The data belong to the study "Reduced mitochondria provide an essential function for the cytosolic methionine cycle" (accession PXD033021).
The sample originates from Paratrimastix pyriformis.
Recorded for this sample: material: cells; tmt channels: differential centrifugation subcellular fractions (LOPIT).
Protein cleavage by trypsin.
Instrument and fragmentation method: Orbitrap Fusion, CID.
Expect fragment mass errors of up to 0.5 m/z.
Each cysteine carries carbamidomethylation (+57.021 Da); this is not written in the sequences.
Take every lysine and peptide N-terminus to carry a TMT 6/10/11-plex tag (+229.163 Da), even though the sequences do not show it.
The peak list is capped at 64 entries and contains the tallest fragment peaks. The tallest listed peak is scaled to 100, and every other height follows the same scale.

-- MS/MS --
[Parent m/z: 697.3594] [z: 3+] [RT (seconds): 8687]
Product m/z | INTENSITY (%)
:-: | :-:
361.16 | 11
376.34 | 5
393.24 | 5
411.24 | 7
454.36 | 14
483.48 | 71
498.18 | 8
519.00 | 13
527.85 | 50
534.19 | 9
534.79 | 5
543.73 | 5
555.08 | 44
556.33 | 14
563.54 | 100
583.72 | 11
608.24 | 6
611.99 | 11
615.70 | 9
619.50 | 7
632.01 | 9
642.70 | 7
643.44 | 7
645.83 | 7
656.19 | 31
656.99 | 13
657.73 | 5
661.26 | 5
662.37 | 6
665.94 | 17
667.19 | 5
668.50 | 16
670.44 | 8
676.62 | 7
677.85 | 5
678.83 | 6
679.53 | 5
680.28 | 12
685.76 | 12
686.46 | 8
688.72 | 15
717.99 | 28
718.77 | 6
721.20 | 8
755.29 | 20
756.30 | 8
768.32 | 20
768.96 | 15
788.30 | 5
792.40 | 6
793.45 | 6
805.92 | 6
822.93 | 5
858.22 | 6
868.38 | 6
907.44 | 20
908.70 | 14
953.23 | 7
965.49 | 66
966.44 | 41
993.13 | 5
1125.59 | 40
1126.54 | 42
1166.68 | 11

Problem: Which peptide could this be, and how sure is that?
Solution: AGSYLADFAPLVTGCYR
Assignment confidence: 99%

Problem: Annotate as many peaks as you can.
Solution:
498.18 → y3
555.08 → y4
656.19 → y5
755.29 → y6
868.38 → y7
965.49 → y8
483.48 → y8++
685.76 → y12++
608.24 → b4
361.16 → b5++
792.40 → b6
907.44 → b7
454.36 → b7++
527.85 → b8++
1125.59 → b9
563.54 → b9++
611.99 → b10++
668.50 → b11++
717.99 → b12++
768.32 → b13++
519.00 → y9++ or b8-H2O++
583.72 → y10-NH3++ or y10-H2O++
756.30 → y6 M+1
966.44 → y8 M+1